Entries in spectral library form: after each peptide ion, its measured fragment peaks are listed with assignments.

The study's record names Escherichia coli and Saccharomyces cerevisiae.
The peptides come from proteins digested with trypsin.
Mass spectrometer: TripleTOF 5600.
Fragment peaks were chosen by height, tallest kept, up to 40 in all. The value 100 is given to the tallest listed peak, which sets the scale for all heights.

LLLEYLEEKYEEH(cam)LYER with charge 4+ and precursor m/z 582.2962
129.103,8
136.077,10 [imm. Y]
167.093,4
175.119,4 [y1]
199.181,45 [a2]
215.140,23 [internal LE-CO]
227.177,34 [b2]
235.110,5
240.136,7
243.135,30 [internal LE]
249.160,13 [internal YL-CO]
265.120,12 [internal EY-CO]
277.157,7 [internal YL]
293.115,8 [internal EY]
356.220,4 [internal LLE]
406.197,19 [internal LEY]
452.221,5 [y6^2+]
467.226,20 [y3]
550.253,4 [internal EEKY]
580.309,22 [y4]
619.960,21 [y13^3+]
656.971,12
700.670,100 [y15^3+]
717.839,5 [y10-H2O^2+]
774.390,31 [y5]
782.356,11 [y11-H2O^2+]
903.435,16 [y6]
984.951,5 [y14-H2O^2+]
1014.469,4 [y7-H2O]
1032.484,25 [y7]
1195.538,58 [y8]
1323.607,29
1323.643,10 [y9]
1452.680,30 [y10]
1581.711,46 [y11]
1694.784,52
1856.854,60
1985.894,73
2212.078,39
2325.154,12
Probability: 90%

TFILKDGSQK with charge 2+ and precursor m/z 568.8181
221.128,53 [a2]
233.171,8
242.186,11 [internal LK]
249.125,100 [b2]
259.176,15
362.212,37 [b3]
388.187,8
417.248,25
419.226,47 [y4]
430.268,9
444.755,9 [y8^2+]
470.812,9
473.814,9
475.284,16 [b4]
500.286,9
516.266,11
518.285,13 [y9^2+]
531.293,9
531.818,13
534.246,67 [y5]
558.676,23
558.982,9
559.814,18 [parent-H2O^2+]
595.281,9
613.375,9
623.333,9
644.329,13 [y6-H2O]
662.359,67 [y6]
718.425,25 [b6]
740.398,10
758.416,10 [b7-NH3]
775.435,66 [b7]
801.419,20
836.478,15
850.462,10
888.513,58 [y8]
990.510,17 [b9]
1026.561,11
1061.599,9
1447.656,12
Probability: 99%